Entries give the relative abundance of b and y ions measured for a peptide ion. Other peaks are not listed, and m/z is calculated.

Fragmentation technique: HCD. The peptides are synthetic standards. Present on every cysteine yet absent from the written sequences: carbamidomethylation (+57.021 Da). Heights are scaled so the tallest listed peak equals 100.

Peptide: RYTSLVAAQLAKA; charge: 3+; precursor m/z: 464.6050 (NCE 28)
218.1499 14 y2
265.6685 3 y5^2
289.1870 13 y3
301.1870 3 y6^2
311.1714 2 b5^2
320.1717 1 b2
336.7056 2 y7^2
360.7056 7 b6^2
386.2398 2 y8^2
396.2242 8 b7^2
402.2711 16 y4
421.2194 1 b3
431.7427 5 b8^2
495.7720 1 b9^2
508.2514 23 b4
530.3297 15 y5
552.3140 1 b10^2
601.3668 27 y6
621.3355 100 b5
672.4039 46 y7
720.4039 39 b6
771.4723 8 y8
791.4410 16 b7
862.4781 4 b8
990.5367 4 b9
1103.6207 1 b10
1174.6578 1 b11

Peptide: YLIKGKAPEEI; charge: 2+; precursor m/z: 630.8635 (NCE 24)
132.1019 3 y1
261.1445 4 y2
277.1547 81 b2
390.1871 8 y3
390.2387 24 b3
436.2478 9 y8^2
487.2399 34 y4
492.7899 68 y9^2
500.7949 25 b9^2
518.3337 9 b4
549.3319 20 y10^2
558.2770 12 y5
565.3162 100 b10^2
686.3719 5 y6
703.4501 13 b6
743.3934 71 y7
774.4872 30 b7
871.4883 61 y8
984.5724 41 y9
1000.5826 15 b9

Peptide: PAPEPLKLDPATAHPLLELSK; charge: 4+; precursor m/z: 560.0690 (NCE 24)
147.1128 3 y1
169.0972 28 b2
234.1448 1 y2
347.2289 1 y3
395.1925 3 b4
400.2498 11 y7^2
423.7578 1 b8^2
426.2468 3 y12^3
468.7793 1 y8^2
480.2611 8 b14^3
481.2713 11 b9^2
492.2453 1 b5
544.9822 2 y15^3
589.3555 2 y5
590.3402 1 y11^2
605.3293 3 b6
615.0278 19 y17^3
638.8666 22 y12^2
651.3586 3 b13^2
658.0420 2 y18^3
690.3929 100 y19^3
696.3801 6 y13^2
714.0719 13 y20^3
719.8881 3 b14^2
733.4243 1 b7
752.9221 4 y14^2
799.4924 10 y7
922.0380 2 y17^2